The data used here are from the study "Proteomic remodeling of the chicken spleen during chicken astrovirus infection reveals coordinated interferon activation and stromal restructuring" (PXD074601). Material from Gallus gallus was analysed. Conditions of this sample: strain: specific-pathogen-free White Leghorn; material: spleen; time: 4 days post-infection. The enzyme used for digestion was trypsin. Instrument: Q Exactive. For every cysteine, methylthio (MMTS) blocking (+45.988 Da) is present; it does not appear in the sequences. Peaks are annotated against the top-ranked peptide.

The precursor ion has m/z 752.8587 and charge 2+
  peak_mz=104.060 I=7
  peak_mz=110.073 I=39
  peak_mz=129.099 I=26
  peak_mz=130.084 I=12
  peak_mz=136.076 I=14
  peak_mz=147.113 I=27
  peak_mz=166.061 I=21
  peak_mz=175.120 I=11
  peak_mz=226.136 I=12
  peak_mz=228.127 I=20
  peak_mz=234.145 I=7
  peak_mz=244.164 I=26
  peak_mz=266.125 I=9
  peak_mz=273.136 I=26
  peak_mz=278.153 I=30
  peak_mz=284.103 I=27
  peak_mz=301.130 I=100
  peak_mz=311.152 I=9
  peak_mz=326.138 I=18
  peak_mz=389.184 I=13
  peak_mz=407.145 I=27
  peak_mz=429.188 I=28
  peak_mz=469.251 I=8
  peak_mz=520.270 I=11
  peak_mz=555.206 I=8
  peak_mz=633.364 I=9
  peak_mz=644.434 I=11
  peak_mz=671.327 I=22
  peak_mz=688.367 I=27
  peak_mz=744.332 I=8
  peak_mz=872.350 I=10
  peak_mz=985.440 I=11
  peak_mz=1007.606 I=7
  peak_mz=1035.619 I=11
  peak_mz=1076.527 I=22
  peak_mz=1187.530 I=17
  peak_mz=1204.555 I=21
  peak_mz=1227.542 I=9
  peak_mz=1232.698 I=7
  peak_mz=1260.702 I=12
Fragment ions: imm. H at 110.073, y1-NH3 at 130.084, imm. Y at 136.076, y1 at 147.113, int(HQ) at 266.125, a2 at 273.136, y2 at 278.153, b2 at 301.130, y3-H2O at 389.184, b3 at 429.188, y5 at 633.364, y11²⁺ at 671.327, b7 at 872.350, b8 at 985.440, y9 at 1076.527
Candidate: YHQAQEDLLEMK, 99%
Elemental formula: C65H101N17O22S; Mass error: +0.0 ppm; Intensity explained: 50%; Protein: Retinoic acid induced 14 (RAI14, A0A8V0YIA7); Measured neutral mass: 1503.703 Da; Stretches of unproven order: A4-D7, L9-E10